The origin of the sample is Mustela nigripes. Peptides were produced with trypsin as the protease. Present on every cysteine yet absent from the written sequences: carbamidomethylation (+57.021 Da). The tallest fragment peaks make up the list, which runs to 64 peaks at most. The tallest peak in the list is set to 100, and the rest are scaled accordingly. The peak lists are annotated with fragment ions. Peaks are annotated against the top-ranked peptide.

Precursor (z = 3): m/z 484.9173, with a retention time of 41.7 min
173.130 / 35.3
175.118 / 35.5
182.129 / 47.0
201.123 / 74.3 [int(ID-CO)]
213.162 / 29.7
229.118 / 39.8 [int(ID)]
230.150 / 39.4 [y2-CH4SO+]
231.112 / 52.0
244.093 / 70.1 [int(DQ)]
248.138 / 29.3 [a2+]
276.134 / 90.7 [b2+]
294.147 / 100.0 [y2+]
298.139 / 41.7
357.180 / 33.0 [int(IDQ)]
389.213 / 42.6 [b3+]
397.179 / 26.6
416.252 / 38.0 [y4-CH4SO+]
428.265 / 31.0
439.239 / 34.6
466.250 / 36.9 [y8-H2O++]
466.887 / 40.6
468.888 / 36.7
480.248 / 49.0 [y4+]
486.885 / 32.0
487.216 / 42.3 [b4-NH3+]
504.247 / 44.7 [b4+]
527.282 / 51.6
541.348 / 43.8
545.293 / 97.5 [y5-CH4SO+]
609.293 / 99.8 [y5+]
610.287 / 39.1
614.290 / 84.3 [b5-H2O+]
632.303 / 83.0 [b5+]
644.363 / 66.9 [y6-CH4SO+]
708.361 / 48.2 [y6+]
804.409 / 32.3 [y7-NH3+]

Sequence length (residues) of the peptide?
Residues: 12.

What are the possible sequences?
QFIDQLVESVM[+15.9949]K
Posterior probability: 99%
Runners-up: none in contention